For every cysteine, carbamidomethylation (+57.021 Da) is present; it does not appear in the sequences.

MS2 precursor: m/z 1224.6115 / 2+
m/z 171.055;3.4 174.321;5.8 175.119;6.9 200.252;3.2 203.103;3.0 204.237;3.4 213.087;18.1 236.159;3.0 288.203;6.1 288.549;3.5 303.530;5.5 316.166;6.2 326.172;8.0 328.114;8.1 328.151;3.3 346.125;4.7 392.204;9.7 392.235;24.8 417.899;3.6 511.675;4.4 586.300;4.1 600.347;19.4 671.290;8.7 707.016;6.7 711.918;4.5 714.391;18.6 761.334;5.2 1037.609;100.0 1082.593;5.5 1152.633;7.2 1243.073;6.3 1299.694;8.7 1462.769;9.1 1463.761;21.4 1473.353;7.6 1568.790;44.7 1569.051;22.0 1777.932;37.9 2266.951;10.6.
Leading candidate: TEDPDLPAFYFDPLINPISQR
Reliability: highly likely
Alternative assignments: -
Monoisotopic mass: 2447.2009 Da; Precursor error: +3.1 ppm; Bond coverage: 9 of 20; Measured neutral mass: 2447.208 Da; Order not shown by the fragments: T1-D3, P4-L6, P7-F9, P13-I15, P17-Q20
Fragment annotation: 1037.609: y9; 1777.932: y15; 600.347: y5; 714.391: y6; 213.087: b2-H2O; 1462.769: y12; 1299.694: y11; 671.290: b6; 328.114: b3-H2O; 326.172: int. PDL; 1152.633: y10; 175.119: y1; 316.166: int. PAF; 346.125: b3; 203.103: a2

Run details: In terms of species, the sample is from Schistosoma mansoni. Conditions of this sample: material: esophageal fragment; time: adult, 45 days after mouse infection. Peptides were produced with trypsin as the protease.